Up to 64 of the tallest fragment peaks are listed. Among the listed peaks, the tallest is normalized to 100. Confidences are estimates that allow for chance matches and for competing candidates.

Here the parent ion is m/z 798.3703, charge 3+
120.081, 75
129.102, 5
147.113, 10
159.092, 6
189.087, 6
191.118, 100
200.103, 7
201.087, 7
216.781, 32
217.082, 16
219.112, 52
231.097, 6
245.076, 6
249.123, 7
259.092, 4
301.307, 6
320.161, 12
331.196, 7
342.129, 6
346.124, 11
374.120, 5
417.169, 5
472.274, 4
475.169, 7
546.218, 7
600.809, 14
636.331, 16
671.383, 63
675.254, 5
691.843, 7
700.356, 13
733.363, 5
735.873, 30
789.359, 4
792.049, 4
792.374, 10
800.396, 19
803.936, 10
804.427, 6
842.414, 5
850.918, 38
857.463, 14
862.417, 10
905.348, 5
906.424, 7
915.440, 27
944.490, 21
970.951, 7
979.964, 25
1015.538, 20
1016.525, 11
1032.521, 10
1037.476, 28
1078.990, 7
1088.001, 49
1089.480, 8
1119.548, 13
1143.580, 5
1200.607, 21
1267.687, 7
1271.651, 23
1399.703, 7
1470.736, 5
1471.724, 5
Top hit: AFTDEETEAQAGQASWPRSPSK 0.99
PTMs: none | Molecular formula: C102H153N29O38 | Calculated monoisotopic mass: 2392.0931 Da | Mass error: -1.7 ppm | Explained intensity: 85% | Cleavages seen: 17 of 21 | From protein: Dystrophia myotonica WD repeat-containing protein (Dmwd, Q08274) | Location: 625-646 | Order not shown by the fragments: A1-F2, P17-S19, P20-S21
Fragment ions:
120.081	immonium F
129.102	y1-H2O
147.113	y1
159.092	immonium W
189.087	internal-TD-CO
191.118	a2
200.103	internal-AQ
201.087	internal-EA
217.082	internal-TD
219.112	b2
231.097	internal-ET
245.076	internal-DE
249.123	internal-FT
259.092	internal-EE
320.161	b3
331.196	y3
346.124	internal-TDE
374.120	internal-DEE
475.169	internal-TDEE
546.218	b5-H2O
600.809	y11²⁺
636.331	y12²⁺
671.383	y6
675.254	b6-H2O
691.843	y13-NH3²⁺
700.356	y13²⁺
735.873	y14²⁺
792.374	precursor-H2O³⁺
800.396	y15²⁺
842.414	y16-NH3²⁺
850.918	y16²⁺
857.463	y7
905.348	b8-H2O
915.440	y17²⁺
944.490	y8
970.951	y18-H2O²⁺
979.964	y18²⁺
1015.538	y9
1037.476	y19²⁺
1078.990	y20-H2O²⁺
1088.001	y20²⁺
1143.580	y10
1200.607	y11
1271.651	y12
1399.703	y13
1470.736	y14

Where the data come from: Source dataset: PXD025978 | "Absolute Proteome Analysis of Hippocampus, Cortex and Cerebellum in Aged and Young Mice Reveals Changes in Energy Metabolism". The sample originates from Mus musculus. Recorded for this sample: strain: C57BL/10J; extract: SDS lysate, MED FASP LysC and trypsin digest. Proteins were cut into peptides with trypsin. Tandem mass spectra were obtained on Q Exactive HF by means of HCD fragmentation.